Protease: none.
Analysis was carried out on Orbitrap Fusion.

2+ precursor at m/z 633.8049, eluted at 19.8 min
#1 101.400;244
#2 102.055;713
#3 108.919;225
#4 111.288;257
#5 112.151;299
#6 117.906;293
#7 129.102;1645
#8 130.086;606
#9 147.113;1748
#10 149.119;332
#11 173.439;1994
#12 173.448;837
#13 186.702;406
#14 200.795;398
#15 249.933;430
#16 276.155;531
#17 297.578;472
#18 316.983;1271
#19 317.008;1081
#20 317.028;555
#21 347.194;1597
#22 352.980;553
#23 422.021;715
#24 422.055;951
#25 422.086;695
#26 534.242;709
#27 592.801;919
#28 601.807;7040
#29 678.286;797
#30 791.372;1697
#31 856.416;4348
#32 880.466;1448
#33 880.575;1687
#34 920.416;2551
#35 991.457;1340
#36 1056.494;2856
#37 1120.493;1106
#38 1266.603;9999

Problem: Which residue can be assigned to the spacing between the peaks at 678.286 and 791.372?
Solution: The gap is 113.086, which matches leucine or isoleucine (L/I), residue mass 113.084.

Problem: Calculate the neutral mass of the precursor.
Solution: Evaluating 2 × (m/z − 1.00728) gives 1265.595 Da.

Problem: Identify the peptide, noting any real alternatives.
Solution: RTM(+15.99)ESGLEAEK
Confidence in the match: 99%

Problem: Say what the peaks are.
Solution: 147.113 = y1, 276.155 = y2, 347.194 = y3, 534.242 = b4, 678.286 = b6, 791.372 = b7, 920.416 = b8, 991.457 = b9, 1120.493 = b10, 129.102 = y1-H2O, 130.086 = y1-NH3, 856.416 = b8-CH4SO, 1056.494 = b10-CH4SO, 601.807 = precursor-CH4SO++, 1266.603 = precursor, 102.055 = imm(E)